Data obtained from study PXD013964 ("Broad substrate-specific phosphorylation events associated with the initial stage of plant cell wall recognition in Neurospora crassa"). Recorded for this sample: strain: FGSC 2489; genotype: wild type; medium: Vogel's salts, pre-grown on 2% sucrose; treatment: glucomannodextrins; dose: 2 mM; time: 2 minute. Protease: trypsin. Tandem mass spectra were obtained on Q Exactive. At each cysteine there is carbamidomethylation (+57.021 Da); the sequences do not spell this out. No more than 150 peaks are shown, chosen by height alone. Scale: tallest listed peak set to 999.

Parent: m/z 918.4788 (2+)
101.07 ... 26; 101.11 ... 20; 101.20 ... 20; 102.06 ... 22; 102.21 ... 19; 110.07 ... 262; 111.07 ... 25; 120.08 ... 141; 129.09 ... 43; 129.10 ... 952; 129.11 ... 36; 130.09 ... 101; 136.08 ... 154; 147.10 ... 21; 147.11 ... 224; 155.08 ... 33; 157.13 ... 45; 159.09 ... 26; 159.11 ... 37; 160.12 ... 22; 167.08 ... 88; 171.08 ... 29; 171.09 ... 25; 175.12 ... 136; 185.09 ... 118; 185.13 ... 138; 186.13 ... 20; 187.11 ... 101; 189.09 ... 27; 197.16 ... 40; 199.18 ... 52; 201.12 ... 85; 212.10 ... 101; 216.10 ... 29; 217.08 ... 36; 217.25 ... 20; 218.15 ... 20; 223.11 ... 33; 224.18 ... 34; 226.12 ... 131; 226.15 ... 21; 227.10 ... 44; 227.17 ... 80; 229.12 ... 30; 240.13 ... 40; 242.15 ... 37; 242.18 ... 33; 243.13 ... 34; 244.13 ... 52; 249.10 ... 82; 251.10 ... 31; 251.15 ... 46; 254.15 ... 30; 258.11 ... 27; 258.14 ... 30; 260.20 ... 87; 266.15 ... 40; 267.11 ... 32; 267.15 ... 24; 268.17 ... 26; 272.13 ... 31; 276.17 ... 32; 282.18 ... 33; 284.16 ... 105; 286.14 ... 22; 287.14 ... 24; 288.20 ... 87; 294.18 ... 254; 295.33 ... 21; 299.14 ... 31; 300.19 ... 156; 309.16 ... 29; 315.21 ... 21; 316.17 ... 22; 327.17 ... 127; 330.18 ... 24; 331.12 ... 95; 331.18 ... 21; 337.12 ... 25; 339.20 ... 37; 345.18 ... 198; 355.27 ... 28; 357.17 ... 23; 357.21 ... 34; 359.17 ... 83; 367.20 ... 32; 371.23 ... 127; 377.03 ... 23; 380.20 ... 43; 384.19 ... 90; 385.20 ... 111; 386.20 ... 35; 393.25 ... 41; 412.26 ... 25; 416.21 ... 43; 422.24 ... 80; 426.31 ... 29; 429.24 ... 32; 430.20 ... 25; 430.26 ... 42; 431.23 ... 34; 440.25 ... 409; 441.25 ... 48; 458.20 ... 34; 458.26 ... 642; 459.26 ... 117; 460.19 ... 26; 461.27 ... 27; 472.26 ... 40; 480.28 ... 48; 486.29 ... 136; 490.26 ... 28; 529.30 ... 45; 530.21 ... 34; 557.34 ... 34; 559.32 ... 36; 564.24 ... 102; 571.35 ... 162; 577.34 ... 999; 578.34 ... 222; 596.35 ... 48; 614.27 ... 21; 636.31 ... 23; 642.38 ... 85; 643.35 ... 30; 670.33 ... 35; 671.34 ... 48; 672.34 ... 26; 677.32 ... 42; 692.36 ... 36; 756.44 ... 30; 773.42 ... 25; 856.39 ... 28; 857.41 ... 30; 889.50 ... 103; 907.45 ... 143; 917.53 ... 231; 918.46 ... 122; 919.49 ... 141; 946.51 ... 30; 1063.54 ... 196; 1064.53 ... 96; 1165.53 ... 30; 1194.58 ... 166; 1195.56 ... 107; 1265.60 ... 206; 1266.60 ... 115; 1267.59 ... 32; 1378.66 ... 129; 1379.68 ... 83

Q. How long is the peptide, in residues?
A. A total of 17 residues.

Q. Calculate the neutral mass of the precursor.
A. M = (m/z − 1.00728) × 2 = 1834.943 Da.

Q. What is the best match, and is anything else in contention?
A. TDKLIAMGVSQDPSVFK, almost certain, 99%

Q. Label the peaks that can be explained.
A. 577.34 y5; 129.10 y1-H2O; 458.26 b4; 440.25 b4-H2O; 294.18 y2; 147.11 y1; 578.34 y5 M+1; 345.18 b3; 1063.54 y10; 1194.58 y11; 571.35 b5; 907.45 y8; 120.08 F immonium; 185.13 int IA; 327.17 b3-H2O; 185.09 int PS; 459.26 b4 M+1; 284.16 int PSV; 130.09 y1-NH3; 187.11 int VS; 331.12 int SQD; 167.08 int PS-H2O; 642.38 b6; 359.17 int AMGV; 227.17 int LI; 199.18 int LI-CO; 244.13 int DK; 441.25 b4-H2O M+1; 480.28 y4; 157.13 int IA-CO; 393.25 y3; 266.15 int PSV-H2O; 159.11 int VS-CO; 217.08 b2; 559.32 y5-H2O; 692.36 y6; 670.33 b13-NH3^2; 431.23 int PSVF; 357.21 int DKL; 242.18 int KL; 276.17 y2-H2O; 426.31 int KLIA; 216.10 int SQ; 355.27 int KLI; 189.09 a2; 101.07 Q immonium; 430.20 int VSQD; 773.42 b7; 101.11 K immonium; 186.13 int IA M+1

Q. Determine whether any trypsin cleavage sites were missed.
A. 1, after K3.